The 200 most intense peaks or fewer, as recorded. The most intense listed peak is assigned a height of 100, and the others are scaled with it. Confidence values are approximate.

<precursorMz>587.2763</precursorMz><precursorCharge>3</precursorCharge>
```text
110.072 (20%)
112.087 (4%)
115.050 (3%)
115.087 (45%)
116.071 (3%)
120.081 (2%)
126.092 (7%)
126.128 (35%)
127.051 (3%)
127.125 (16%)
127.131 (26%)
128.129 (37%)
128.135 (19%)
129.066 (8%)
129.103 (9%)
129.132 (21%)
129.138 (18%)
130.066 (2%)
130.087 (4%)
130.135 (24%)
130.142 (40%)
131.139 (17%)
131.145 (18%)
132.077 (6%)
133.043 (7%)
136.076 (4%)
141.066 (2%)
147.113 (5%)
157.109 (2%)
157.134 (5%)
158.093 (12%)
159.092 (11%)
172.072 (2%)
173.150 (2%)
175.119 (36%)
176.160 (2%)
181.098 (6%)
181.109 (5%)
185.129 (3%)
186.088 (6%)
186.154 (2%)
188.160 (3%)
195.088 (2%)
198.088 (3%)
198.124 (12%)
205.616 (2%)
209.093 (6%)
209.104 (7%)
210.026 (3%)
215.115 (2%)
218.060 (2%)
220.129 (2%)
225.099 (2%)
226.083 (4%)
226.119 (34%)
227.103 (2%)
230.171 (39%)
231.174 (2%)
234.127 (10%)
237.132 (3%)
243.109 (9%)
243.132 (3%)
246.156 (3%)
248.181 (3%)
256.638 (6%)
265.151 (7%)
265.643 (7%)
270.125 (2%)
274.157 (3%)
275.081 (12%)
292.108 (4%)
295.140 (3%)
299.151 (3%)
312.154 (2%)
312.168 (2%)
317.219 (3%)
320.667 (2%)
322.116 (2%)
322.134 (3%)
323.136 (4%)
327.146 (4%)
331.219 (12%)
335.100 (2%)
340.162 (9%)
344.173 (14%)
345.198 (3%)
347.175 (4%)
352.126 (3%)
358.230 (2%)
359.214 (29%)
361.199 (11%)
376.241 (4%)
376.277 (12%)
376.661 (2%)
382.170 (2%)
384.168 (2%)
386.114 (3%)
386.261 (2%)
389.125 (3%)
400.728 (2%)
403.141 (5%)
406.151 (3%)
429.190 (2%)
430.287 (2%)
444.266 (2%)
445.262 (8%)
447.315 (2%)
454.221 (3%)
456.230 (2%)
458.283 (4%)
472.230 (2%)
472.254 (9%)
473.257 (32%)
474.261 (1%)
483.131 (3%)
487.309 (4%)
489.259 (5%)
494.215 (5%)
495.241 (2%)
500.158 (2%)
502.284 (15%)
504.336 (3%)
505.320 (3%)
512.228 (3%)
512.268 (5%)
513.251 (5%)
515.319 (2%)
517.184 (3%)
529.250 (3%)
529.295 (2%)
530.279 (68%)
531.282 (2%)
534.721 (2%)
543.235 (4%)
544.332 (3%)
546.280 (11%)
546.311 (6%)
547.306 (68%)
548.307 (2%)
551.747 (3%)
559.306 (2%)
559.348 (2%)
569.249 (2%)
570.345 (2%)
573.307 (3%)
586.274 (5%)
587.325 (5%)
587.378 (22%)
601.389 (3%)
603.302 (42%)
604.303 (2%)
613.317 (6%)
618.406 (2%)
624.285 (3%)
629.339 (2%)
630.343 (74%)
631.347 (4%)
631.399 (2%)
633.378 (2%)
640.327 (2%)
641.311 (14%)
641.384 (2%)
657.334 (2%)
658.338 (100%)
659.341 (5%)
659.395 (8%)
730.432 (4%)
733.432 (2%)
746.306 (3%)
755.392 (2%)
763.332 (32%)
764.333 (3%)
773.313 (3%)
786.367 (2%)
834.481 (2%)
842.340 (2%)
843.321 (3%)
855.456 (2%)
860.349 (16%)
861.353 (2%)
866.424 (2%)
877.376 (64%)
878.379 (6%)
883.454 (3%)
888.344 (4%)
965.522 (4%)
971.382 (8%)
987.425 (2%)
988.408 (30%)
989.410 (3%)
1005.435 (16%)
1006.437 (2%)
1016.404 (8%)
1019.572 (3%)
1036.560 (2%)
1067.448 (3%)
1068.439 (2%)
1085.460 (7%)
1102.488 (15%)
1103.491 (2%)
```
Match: [+229.1629]-ENGQPQNC[+57.0215]GGQWR (99%)
Molecular formula: C69[13C]4H111N24[15N]O24S | Calculated mass: 1758.8059 Da | Mass error: +0.7 ppm | Explained intensity: 68% | Bond coverage: 12 of 12 | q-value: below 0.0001 | Species: Homo sapiens | Observed mass: 1758.807 Da
Peaks accounted for: 658.338: b4, 630.343: a4, 530.279: b3, 877.376: y7, 603.302: y5, 130.142: tag reporter, 230.171: tag ion, 128.129: tag reporter, 175.119: y1, 126.128: tag reporter, 226.119: QP internal, 763.332: y6, 473.257: b2, 988.408: y8-NH3, 359.214: b1, 127.131: tag reporter, 130.135: tag reporter, 129.132: tag reporter, 128.135: tag reporter, 131.145: tag reporter, 129.138: tag reporter, 131.139: tag reporter, 860.349: y7-NH3, 127.125: tag reporter, 1005.435: y8, 502.284: a3, 1102.488: y9, 641.311: b4-NH3, 344.173: y2-NH3, 158.093: y1-NH3, 275.081: NC[+57.0215] internal, 198.124: QP-CO internal, 331.219: a1, 546.280: y4, 361.199: y2, 159.092: W immonium, 340.162: PQN internal, 243.109: QN internal, 445.262: a2, 1085.460: y9-NH3, 133.043: C(cam) immonium, 878.379: y7 iso1, 186.088: GQ internal, 403.141: QNC[+57.0215] internal, 489.259: y3, 513.251: b3-NH3, 512.268: b3-H2O, 659.341: b4 iso1, 631.347: a4 iso1, 112.087: R-NH3 immonium, 543.235: y9-NH3++, 883.454: b6, 764.333: y6 iso1, 551.747: y9++, 746.306: y6-NH3, 389.125: NC[+57.0215]GG internal, 529.250: y4-NH3, 115.050: GG internal, 989.410: y8-NH3 iso1, 866.424: b6-NH3, 531.282: b3 iso1, 604.303: y5 iso1, 640.327: b4-H2O, 755.392: b5, 172.072: NG internal, 215.115: QN-CO internal, 472.230: y3-NH3, 157.109: y1-H2O, 231.174: tag ion iso1, 382.170: y6++, 218.060: C[+57.0215]G internal, 1006.437: y8 iso1, 855.456: a6, 1103.491: y9 iso1, 429.190: GGQW internal, 456.230: b2-NH3, 861.353: y7-NH3 iso1, 474.261: b2 iso1

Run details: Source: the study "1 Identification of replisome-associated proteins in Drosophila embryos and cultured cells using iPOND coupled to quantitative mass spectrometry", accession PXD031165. The sample was prepared from Drosophila melanogaster. Recorded for this sample: extract: iPOND streptavidin pull-down of EdU-labelled nascent chromatin; multiplexed conditions: EdU pulse and thymidine chase replicates. Enzyme: trypsin. Which fragmentation method? HCD.